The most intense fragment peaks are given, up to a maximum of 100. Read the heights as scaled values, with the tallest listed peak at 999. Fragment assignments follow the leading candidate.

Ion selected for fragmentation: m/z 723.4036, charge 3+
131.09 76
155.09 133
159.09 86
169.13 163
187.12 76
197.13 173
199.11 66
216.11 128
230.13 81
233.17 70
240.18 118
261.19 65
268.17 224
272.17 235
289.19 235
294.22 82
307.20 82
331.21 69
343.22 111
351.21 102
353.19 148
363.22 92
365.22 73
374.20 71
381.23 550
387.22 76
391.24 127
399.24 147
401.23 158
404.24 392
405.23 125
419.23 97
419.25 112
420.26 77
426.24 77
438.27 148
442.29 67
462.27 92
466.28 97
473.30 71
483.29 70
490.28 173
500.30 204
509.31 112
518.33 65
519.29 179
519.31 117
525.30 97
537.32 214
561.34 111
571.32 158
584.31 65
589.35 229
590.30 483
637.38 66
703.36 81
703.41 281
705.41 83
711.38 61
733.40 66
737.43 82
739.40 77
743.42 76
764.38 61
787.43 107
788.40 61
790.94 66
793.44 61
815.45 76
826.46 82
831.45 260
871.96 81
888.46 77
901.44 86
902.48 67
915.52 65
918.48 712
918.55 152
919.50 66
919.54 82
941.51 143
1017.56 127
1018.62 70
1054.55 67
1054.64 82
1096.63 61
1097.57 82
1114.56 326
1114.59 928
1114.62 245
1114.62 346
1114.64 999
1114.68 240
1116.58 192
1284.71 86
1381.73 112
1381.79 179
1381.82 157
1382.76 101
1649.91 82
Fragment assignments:
- y3 +TQR, 404.24
- y4 +W, 590.30
- y5 +I, 703.41
- y6 +Q, 831.45
- y7 +S, 918.48
- y8 +V, 1017.56
- y9 +P, 1114.59
- y11 +GI, 1284.71
- y12 +P, 1381.79
- b3 +SAL, 272.17
- b4 +F, 419.23
- b6 +VA, 589.35
- b8 +PT, 787.43
- b10 +PG, 941.51
- b11 +I, 1054.55
- y7-NH3, 901.44
- y9-H2O, 1096.63
- y9-NH3, 1097.57
- y13-NH3²⁺, 733.40
- b4-H2O, 401.23
- b5-H2O, 500.30
- b6-H2O, 571.32
- a2, 131.09
- a4, 391.24
- a6, 561.34
- internal VAP, 268.17
- internal PGIP, 365.22
- internal PVSQI, 525.30
- internal PVSQIW, 711.38
- W immonium, 159.09
Candidate: SALFVAPTPGIPVSQIWTQR (very strong)
Modifications: none
Molecular formula: C101H158N26O27
Error: +4.6 ppm
Matched intensity: 40%
Bond coverage: 13 of 19
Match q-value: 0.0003
Observed mass: 2167.189 Da

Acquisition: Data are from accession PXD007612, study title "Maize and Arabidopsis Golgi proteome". The study covers Arabidopsis thaliana and Zea mays. Digest: trypsin. These spectra were measured on TripleTOF 5600.